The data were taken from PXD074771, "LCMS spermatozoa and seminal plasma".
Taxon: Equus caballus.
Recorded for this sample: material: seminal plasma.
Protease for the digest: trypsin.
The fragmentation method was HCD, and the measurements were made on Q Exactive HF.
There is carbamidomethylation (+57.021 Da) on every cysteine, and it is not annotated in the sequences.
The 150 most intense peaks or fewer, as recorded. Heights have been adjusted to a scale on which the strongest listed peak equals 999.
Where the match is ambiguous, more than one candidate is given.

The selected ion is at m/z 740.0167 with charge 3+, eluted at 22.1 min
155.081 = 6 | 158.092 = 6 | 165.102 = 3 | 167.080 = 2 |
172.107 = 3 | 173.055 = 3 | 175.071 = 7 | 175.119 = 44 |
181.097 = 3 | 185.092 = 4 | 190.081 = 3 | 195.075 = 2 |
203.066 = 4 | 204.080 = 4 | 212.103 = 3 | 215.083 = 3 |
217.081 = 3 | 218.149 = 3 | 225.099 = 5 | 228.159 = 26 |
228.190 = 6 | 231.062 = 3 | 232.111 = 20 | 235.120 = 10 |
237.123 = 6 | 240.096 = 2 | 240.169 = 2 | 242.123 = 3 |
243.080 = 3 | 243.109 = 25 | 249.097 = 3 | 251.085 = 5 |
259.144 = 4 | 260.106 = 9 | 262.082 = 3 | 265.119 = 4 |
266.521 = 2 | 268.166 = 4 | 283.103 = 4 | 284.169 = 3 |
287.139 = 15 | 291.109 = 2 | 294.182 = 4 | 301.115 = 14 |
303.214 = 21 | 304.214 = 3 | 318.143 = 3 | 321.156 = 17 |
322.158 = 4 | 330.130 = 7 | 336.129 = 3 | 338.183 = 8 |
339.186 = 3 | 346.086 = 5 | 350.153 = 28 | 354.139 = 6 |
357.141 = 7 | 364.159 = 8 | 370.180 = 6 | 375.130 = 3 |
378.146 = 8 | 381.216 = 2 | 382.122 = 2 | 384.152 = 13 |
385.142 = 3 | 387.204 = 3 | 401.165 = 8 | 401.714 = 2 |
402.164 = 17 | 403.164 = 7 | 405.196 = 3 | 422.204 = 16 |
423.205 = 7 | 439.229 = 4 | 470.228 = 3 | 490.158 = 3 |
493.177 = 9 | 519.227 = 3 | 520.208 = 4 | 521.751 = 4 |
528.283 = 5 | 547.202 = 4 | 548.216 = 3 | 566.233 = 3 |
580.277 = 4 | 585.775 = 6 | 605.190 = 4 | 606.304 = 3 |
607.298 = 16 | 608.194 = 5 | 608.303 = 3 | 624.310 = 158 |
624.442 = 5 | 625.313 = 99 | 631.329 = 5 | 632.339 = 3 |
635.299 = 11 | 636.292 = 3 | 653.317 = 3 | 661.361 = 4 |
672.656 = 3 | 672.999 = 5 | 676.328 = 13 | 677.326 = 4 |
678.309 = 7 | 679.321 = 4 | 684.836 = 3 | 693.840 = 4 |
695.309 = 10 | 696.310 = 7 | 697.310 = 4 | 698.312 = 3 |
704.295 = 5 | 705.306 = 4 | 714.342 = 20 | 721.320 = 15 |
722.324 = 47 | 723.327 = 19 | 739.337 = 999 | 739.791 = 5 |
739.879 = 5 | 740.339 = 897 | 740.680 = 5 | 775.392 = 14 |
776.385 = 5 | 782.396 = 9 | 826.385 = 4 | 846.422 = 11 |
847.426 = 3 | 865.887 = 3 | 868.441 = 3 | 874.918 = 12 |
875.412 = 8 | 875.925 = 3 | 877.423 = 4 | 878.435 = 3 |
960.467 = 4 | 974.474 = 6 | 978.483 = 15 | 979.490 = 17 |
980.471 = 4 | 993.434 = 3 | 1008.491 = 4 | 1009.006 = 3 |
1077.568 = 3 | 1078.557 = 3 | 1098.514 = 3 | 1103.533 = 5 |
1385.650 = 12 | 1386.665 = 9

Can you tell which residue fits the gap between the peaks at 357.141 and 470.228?
Delta = 113.087; match: leucine or isoleucine (L/I) (residue mass 113.084).

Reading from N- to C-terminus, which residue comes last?
R = arginine.

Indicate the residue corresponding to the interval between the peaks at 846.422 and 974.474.
The spacing of 128.052 matches glutamine (Q), whose residue mass is 128.059.

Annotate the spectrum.
y1 at 175.119, y2 at 303.214, y5 at 676.328, y6 at 775.392, y7 at 846.422, y8 at 974.474, y9 at 1103.533, y12 at 1385.650, y14^2+ at 826.385, y15^2+ at 874.918, y18^2+ at 1008.491, b2 at 203.066, b4 at 357.141, b5 at 470.228, b14^2+ at 722.324, y1-NH3 at 158.092, y10-H2O^2+ at 607.298, y11-NH3^2+ at 636.292, a2 at 175.071, internal-PGL at 268.166, internal-PHE at 364.159, y2 isotope at 304.214, y5 isotope at 677.326, y7 isotope at 847.426, y12 isotope at 1386.665

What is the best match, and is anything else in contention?
DSPGLPHEPGQEQAVEEDKR - confident

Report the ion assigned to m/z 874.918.
Peak at m/z 874.918, assigned y15^2+: the last 15 residues (PHEPGQEQAVEEDKR), charge 2+.